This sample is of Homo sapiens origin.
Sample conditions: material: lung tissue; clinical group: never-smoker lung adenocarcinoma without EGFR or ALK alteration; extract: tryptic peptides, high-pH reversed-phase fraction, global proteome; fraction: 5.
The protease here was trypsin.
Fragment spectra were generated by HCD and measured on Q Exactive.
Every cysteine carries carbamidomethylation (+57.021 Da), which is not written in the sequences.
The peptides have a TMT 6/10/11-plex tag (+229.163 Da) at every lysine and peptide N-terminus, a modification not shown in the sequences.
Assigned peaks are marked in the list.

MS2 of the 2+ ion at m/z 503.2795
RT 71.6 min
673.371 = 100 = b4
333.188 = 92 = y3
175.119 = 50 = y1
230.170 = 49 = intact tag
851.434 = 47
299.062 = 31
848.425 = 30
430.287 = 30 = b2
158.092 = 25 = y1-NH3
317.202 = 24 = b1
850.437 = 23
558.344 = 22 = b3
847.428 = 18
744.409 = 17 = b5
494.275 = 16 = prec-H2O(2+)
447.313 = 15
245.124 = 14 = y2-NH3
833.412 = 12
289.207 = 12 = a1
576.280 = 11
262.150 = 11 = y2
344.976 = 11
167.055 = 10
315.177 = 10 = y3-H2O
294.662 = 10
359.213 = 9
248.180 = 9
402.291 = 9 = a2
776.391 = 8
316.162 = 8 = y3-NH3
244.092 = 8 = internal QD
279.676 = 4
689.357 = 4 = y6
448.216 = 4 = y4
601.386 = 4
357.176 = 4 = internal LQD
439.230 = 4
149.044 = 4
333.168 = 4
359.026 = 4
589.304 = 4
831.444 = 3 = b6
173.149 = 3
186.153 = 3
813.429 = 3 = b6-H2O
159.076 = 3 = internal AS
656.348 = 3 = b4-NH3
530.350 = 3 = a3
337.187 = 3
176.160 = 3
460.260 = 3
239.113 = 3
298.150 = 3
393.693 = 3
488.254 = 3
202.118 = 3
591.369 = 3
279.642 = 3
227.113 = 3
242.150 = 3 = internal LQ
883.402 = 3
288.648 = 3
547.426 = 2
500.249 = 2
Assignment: SLQDASR
Chance of being right: 99%
Calculated mass: 1004.5454 Da
Error: -0.9 ppm
Share of listed intensity explained: 62%
Bonds covered: 6 of 6
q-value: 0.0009
Protein's organism: Homo sapiens